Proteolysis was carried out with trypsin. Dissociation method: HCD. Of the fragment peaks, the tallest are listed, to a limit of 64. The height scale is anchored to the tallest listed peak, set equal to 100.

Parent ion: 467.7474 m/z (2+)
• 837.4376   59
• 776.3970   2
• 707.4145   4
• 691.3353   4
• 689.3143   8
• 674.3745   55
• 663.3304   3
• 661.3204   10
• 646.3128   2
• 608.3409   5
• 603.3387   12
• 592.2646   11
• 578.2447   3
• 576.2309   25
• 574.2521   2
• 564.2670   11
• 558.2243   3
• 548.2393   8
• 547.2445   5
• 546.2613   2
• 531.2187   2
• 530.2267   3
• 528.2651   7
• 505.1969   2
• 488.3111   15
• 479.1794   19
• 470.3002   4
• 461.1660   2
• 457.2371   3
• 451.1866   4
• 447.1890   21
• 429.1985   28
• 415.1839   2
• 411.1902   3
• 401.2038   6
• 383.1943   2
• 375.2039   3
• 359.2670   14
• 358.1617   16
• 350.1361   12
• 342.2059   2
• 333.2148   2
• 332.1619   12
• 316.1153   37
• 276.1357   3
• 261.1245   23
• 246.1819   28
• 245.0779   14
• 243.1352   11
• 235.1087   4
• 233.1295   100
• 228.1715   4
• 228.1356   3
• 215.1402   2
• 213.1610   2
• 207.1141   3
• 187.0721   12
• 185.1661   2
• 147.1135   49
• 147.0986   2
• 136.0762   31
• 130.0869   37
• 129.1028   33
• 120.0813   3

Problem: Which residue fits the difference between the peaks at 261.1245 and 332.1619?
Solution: Taking the difference yields 71.0374, in agreement with alanine (A), residue mass 71.0371.

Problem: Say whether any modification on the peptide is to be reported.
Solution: No.

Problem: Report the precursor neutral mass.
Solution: The expression (m/z − 1.00728) × 2 evaluates to 933.480 Da.

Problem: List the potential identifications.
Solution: PYADELVK (0.99)

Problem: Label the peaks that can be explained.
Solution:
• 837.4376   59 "y7"
• 776.3970   2 "?"
• 707.4145   4 "?"
• 691.3353   4 "?"
• 689.3143   8 "b6"
• 674.3745   55 "y6"
• 663.3304   3 "?"
• 661.3204   10 "a6"
• 646.3128   2 "?"
• 608.3409   5 "?"
• 603.3387   12 "y5"
• 592.2646   11 "?"
• 578.2447   3 "?"
• 576.2309   25 "b5"
• 574.2521   2 "?"
• 564.2670   11 "?"
• 558.2243   3 "b5-18"
• 548.2393   8 "a5"
• 547.2445   5 "?"
• 546.2613   2 "?"
• 531.2187   2 "?"
• 530.2267   3 "?"
• 528.2651   7 "?"
• 505.1969   2 "?"
• 488.3111   15 "y4"
• 479.1794   19 "YADE internal"
• 470.3002   4 "y4-18"
• 461.1660   2 "?"
• 457.2371   3 "?"
• 451.1866   4 "?"
• 447.1890   21 "b4"
• 429.1985   28 "ADEL internal"
• 415.1839   2 "?"
• 411.1902   3 "?"
• 401.2038   6 "?"
• 383.1943   2 "?"
• 375.2039   3 "?"
• 359.2670   14 "y3"
• 358.1617   16 "DEL internal"
• 350.1361   12 "YAD internal"
• 342.2059   2 "ELV internal"
• 333.2148   2 "?"
• 332.1619   12 "b3"
• 316.1153   37 "ADE internal"
• 276.1357   3 "?"
• 261.1245   23 "b2"
• 246.1819   28 "y2"
• 245.0779   14 "DE internal"
• 243.1352   11 "EL internal"
• 235.1087   4 "YA internal"
• 233.1295   100 "a2"
• 228.1715   4 "y2-18"
• 228.1356   3 "?"
• 215.1402   2 "EL-28 internal"
• 213.1610   2 "LV internal"
• 207.1141   3 "YA-28 internal"
• 187.0721   12 "AD internal"
• 185.1661   2 "LV-28 internal"
• 147.1135   49 "y1"
• 147.0986   2 "?"
• 136.0762   31 "Y immonium"
• 130.0869   37 "y1-17"
• 129.1028   33 "y1-18"
• 120.0813   3 "?"